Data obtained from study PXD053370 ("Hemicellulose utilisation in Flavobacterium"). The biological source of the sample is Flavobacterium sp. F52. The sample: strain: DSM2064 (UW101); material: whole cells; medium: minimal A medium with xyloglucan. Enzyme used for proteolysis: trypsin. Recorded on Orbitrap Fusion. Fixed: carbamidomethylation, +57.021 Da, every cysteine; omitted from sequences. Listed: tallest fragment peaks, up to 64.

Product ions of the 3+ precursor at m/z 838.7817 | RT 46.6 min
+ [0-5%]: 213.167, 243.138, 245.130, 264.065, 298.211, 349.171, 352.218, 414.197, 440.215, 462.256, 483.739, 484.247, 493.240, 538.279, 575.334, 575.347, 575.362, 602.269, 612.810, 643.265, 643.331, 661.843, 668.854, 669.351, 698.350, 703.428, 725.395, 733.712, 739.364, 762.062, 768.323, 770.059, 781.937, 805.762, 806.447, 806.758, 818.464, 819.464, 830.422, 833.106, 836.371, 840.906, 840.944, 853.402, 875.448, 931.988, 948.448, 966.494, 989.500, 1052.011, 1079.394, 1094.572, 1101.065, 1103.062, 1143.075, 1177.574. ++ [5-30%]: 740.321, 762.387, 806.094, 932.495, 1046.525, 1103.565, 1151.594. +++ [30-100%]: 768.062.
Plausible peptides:
1) VIPINDNGELIIEEFDKLLSDK (confidence 0.99)
PTMs: none
Elemental formula: C113H184N26O38
Calculated mass: 2513.3265 Da
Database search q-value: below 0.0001
Measured neutral mass: 2513.323 Da
Order not fixed by the main ion series: N7-E9, I12-E13, E14-F15, S20-K22
Peak identities:
349.171: y3 +SDK
462.256: y4 +L
575.334: y5 +L
703.428: y6 +K
352.218: y6^2
818.464: y7 +D
1094.572: y9 +EF
668.854: y11^2 +IE
725.395: y12^2 +I
781.937: y13^2 +L
931.988: y16^2 +NGE
989.500: y17^2 +D
1046.525: y18^2 +N
1103.062: y19^2 +I
1151.594: y20^2 +P
768.062: y20^3
805.762: y21^3 +I
1143.075: y20-NH3^2
833.106: prec-NH3^3
414.197: int NGEL
440.215: int PIND
669.351: y11^2 13C
806.094: y21^3 13C